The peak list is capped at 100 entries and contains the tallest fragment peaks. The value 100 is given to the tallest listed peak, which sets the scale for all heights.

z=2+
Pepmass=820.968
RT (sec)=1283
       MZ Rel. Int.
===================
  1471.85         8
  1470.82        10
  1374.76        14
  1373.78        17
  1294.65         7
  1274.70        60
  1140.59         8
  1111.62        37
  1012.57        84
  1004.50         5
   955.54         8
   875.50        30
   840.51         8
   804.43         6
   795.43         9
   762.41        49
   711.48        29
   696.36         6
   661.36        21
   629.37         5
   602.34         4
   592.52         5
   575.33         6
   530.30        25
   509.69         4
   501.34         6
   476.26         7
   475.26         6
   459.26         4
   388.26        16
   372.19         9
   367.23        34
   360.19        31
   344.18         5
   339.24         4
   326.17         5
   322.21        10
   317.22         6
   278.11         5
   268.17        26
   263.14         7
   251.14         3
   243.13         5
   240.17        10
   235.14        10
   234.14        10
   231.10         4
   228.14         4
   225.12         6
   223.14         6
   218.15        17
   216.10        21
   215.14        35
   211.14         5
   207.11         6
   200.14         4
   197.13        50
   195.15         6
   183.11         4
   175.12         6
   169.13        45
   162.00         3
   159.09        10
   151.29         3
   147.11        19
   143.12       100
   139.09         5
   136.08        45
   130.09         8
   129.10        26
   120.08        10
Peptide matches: {"[+57.0215]-LPVYVGDEPLLAVAK": "more likely than not, 80%", "other": "less likely, 20%"}
Precursor neutral mass: 1639.921 Da
Explained peaks: 143.12 [a1]; 1012.57 [y10]; 1274.70 [y12]; 197.13 [int. PV]; 136.08 [immonium Y]; 169.13 [int. PV-CO]; 367.23 [b3]; 360.19 [int. PVY]; 711.48 [y7]; 129.10 [y1-H2O]; 268.17 [b2]; 530.30 [b4]; 147.11 [y1]; 1373.78 [y13]; 218.15 [y2]; 388.26 [y4]; 1374.76 [y13 M+1]; 235.14 [int. VY-CO]; 1470.82 [y14]; 240.17 [a2]; 130.09 [y1-NH3]; 1140.59 [b10]; 840.51 [y8]; 955.54 [y9]; 263.14 [int. VY]; 501.34 [y5]; 317.22 [y3]; 629.37 [b5]; 211.14 [int. PL]; 200.14 [y2-H2O]; 339.24 [a3]; 459.26 [int. PVYV]

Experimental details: Sample conditions: organism: Helicobacter pylori. The peptides result from digestion with trypsin.